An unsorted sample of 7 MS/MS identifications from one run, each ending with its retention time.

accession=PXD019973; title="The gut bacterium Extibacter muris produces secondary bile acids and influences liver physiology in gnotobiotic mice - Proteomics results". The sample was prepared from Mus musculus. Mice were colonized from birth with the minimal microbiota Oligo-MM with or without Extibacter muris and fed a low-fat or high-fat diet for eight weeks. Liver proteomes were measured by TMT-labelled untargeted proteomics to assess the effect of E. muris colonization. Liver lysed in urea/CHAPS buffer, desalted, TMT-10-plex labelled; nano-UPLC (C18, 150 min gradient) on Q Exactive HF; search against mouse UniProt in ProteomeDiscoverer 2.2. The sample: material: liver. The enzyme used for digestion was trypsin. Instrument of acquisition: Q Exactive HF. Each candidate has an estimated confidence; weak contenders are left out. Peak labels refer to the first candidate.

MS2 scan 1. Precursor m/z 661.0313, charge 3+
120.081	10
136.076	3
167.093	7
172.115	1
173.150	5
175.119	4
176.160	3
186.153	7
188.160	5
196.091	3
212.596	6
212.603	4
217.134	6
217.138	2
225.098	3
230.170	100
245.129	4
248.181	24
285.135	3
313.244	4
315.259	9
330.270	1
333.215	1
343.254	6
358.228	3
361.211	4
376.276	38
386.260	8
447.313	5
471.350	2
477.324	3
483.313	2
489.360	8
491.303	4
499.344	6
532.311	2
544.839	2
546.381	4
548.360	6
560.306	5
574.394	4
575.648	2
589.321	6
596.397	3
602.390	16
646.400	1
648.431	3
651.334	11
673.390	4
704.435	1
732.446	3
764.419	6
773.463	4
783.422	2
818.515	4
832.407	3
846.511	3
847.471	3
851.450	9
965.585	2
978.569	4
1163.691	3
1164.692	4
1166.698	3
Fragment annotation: 376.276 (y1 +K(+229.16)); 491.303 (y2 +D); 651.334 (y3 +C(+57.02)); 764.419 (y4 +L); 851.450 (y5 +S); 245.129 (b2 +MI); 602.390 (b3 +K(+229.16)); 846.511 (b5 +PF); 217.138 (a2); 574.394 (a3); 818.515 (a5); 120.081 (imm. F); 230.170 (tag ion)
Peptide candidates: {"MIK(+229.16)PFFHSLC(+57.02)DK(+229.16)": "near certain"}
tR = 64.9 min

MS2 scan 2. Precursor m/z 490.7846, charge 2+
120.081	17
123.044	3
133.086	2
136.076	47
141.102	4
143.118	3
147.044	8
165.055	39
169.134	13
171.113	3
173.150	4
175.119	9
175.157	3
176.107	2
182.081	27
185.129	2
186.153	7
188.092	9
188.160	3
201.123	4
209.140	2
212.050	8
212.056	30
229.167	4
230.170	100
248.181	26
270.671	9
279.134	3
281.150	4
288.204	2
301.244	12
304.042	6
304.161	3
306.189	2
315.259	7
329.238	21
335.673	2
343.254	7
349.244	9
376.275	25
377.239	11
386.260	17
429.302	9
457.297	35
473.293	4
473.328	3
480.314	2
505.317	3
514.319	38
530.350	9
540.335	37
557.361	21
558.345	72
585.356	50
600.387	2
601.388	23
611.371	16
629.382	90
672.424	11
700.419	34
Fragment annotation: 182.081 (y1 +Y); 281.150 (y2 +V); 329.238 (b1 +(+229.16)-V); 386.260 (b2 +G); 457.297 (b3 +A); 558.345 (b4 +T); 629.382 (b5 +A); 700.419 (b6 +A); 540.335 (b4-H2O); 611.371 (b5-H2O); 301.244 (a1); 429.302 (a3); 530.350 (a4); 601.388 (a5); 672.424 (a6); 143.118 (internal AV-CO); 171.113 (internal AV); 136.076 (imm. Y); 230.170 (tag ion)
Peptide candidates: {"(+229.16)-VGATAAVY": "near certain"}
tR = 60.3 min

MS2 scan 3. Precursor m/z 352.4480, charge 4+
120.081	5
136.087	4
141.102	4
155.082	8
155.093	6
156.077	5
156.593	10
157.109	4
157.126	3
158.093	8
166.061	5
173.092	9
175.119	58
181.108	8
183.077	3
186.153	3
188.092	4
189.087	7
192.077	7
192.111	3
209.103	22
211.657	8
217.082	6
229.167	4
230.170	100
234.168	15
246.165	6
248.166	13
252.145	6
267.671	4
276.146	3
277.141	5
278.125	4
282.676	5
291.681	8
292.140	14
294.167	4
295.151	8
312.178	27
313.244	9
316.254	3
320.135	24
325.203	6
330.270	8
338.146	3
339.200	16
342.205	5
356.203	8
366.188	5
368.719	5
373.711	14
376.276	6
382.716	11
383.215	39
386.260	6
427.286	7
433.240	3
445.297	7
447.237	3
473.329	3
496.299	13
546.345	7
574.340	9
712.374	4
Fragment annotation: 175.119 (y1 +R); 312.178 (y2 +H); 156.593 (y2^2+); 383.215 (y3 +A); 192.111 (y3^2+); 496.299 (y4 +I); 712.374 (y6 +SE); 338.146 (b3 +EAH); 157.109 (y1-H2O); 158.093 (y1-NH3); 294.167 (y2-H2O); 295.151 (y2-NH3); 366.188 (y3-NH3); 183.077 (b2-H2O); 320.135 (b3-H2O); 339.200 (b4-H2O^2+); 382.716 (b5-H2O^2+); 447.237 (b6-H2O^2+); 173.092 (a2); 574.340 (internal K(+229.16)SE); 230.170 (tag ion)
Peptide candidates: {"EAHK(+229.16)SEIAHR": "near certain"}
tR = 13.3 min

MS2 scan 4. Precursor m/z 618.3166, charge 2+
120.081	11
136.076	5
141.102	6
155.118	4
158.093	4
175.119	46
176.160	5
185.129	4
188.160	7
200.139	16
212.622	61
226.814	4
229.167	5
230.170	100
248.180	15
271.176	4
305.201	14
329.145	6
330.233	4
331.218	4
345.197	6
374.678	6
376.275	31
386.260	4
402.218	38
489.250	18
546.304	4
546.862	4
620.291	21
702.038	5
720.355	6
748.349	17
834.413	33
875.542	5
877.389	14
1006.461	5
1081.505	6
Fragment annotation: 175.119 (y1 +R); 834.413 (y7); 402.218 (b2 +(+229.16)-GN(+0.98)); 489.250 (b3 +S); 620.291 (b4 +M); 748.349 (b5 +Q); 877.389 (b6 +E); 158.093 (y1-NH3); 271.176 (y2-NH3); 720.355 (a5); 329.145 (internal QEA); 230.170 (tag ion)
Peptide candidates: {"(+229.16)-GN(+0.98)SMQEALR": "near certain"}
tR = 46.4 min

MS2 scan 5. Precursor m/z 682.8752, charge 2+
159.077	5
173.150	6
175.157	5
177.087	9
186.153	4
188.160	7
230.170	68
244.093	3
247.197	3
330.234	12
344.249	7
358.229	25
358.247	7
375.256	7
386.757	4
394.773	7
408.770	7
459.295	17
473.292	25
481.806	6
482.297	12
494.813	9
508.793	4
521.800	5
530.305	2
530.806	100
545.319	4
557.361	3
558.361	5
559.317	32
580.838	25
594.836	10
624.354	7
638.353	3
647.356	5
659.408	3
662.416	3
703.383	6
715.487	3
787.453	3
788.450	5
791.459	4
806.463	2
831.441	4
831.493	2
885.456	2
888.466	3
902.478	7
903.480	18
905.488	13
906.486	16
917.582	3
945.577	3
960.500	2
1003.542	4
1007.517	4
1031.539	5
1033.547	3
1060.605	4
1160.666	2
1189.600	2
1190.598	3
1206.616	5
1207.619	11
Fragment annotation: 177.087 (y2 +SA); 1007.517 (y8); 358.229 (b1 +(+229.16)-Q); 715.487 (b2 +K(+229.16)); 945.577 (b4 +TE); 473.292 (b4^2+); 1060.605 (b5 +N(+0.98)); 530.806 (b5^2+); 559.317 (b6^2+ +G); 594.836 (b7^2+ +A); 638.353 (b8^2+ +S); 159.077 (y2-H2O); 521.800 (b5-H2O^2+); 330.234 (a1); 917.582 (a4); 244.093 (internal N(+0.98)GA); 703.383 (internal K(+229.16)TEN(+0.98)); 230.170 (tag ion)
Peptide candidates: {"(+229.16)-QK(+229.16)TEN(+0.98)GASA": "near certain"}
tR = 26.9 min

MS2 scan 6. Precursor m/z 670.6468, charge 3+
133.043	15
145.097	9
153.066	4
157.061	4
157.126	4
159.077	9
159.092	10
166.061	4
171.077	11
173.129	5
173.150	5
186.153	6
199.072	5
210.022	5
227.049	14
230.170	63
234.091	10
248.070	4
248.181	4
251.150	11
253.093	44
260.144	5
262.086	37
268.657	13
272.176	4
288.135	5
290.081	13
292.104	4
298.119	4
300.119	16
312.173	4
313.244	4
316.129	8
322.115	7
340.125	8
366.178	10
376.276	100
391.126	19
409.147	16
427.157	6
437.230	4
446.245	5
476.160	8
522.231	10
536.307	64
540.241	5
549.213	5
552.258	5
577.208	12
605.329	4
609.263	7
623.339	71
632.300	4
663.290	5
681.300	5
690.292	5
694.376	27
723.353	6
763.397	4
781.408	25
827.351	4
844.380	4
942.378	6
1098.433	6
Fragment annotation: 376.276 (y1 +K(+229.16)); 536.307 (y2 +C(+57.02)); 268.657 (y2^2+); 623.339 (y3 +S); 312.173 (y3^2+); 694.376 (y4 +A); 781.408 (y5 +S); 262.086 (b2 +TC(+57.02)); 391.126 (b3 +E); 577.208 (b4 +W); 690.292 (b5 +I); 827.351 (b6 +H); 942.378 (b7 +D); 260.144 (y2-NH3^2+); 605.329 (y3-H2O); 763.397 (y5-H2O); 1098.433 (b9-H2O); 234.091 (a2); 549.213 (a4); 159.077 (internal SA); 248.070 (internal SC(+57.02)); 251.150 (internal IH); 253.093 (internal HD); 288.135 (internal EW-CO); 290.081 (internal C(+57.02)E); 298.119 (internal EW-H2O); 316.129 (internal EW); 322.115 (internal HDS-H2O); 340.125 (internal HDS); 366.178 (internal IHD); 427.157 (internal HDSS); 437.230 (internal WIH); 476.160 (internal C(+57.02)EW); 552.258 (internal WIHD); 133.043 (imm. C(cam)); 159.092 (imm. W); 230.170 (tag ion)
Peptide candidates: {"TC(+57.02)EWIHDSSLSASC(+57.02)K(+229.16)": "near certain"}
tR = 54.0 min

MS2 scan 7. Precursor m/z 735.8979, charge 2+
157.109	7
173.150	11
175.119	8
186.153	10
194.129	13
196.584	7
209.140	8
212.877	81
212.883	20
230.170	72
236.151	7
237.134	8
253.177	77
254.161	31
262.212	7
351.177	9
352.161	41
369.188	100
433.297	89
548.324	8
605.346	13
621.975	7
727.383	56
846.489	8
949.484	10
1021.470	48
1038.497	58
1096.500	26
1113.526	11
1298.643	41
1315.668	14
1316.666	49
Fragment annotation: 433.297 (y2 +GK(+229.16)); 548.324 (y3 +D); 605.346 (y4 +G); 846.489 (y6 +LQ); 254.161 (b2 +RP); 369.188 (b3 +D); 1038.497 (b9); 236.151 (b2-H2O); 237.134 (b2-NH3); 351.177 (b3-H2O); 352.161 (b3-NH3); 1021.470 (b9-NH3); 727.383 (p-NH3^2+); 230.170 (tag ion)
Peptide candidates: {"RPDQQLQGDGK(+229.16)": "near certain"}
tR = 25.6 min